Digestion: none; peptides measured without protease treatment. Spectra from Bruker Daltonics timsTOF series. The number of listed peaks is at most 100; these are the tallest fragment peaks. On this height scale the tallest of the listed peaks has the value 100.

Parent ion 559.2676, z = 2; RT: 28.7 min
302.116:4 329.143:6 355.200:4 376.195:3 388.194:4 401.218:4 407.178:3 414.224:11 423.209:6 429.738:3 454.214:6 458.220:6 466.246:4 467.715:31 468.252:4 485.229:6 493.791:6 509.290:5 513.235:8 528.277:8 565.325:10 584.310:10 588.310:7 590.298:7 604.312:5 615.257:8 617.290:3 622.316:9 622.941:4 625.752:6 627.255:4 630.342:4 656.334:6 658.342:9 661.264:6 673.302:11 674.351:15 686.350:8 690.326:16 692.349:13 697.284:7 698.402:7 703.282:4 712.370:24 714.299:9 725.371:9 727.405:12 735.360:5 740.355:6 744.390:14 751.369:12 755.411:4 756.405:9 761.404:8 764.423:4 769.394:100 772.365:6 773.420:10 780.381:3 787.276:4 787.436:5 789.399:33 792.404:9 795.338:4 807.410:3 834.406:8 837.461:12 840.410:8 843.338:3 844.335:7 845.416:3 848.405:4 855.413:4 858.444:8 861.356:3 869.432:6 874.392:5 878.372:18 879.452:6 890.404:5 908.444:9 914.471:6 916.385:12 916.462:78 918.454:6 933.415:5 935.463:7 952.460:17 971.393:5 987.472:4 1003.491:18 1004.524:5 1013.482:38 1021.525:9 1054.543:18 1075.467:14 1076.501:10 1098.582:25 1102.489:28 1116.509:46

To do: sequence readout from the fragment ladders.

The precursor has m/z 559.2676 and charge 2+, which gives a neutral mass of 1116.521 Da.

y series, C-terminal residue first, counted from water plus a proton (19.018):
y2 329.143: +310.125 = maybe F + Y; order not shown
y4 584.310: +255.167 = maybe R + V; order not shown
y5 712.370: +128.060 = Q
y6 769.394: +57.024 = G
y7 916.462: +147.068 = F
y8 1003.491: +87.029 = S
Between the last y ion and the whole peptide (MH+): 114.04 = N

b ladder, starting at 1.007 for a proton, read from the N-terminus:
b(n) 690.326: +689.319 = a stretch that the mass alone does not identify
b(n) 789.399: +99.073 = V
b(n) 952.460: +163.061 = Y
Taking water and the last b ion from MH+ leaves 147.06 = F

From b 690.326, y 584.310 and the neutral mass: 156.10 = R

This spectrum was matched to NSFGQRVYF, which has a computed mass of 1116.535 Da.

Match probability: 0.99
Peak identities: 769.394 [y6], 916.462 [y7], 789.399 [b7], 712.370 [y5], 1003.491 [y8], 952.460 [b8], 690.326 [b6], 673.302 [b6-NH3], 584.310 [y4], 761.404 [a7], 329.143 [y2], 772.365 [b7-NH3]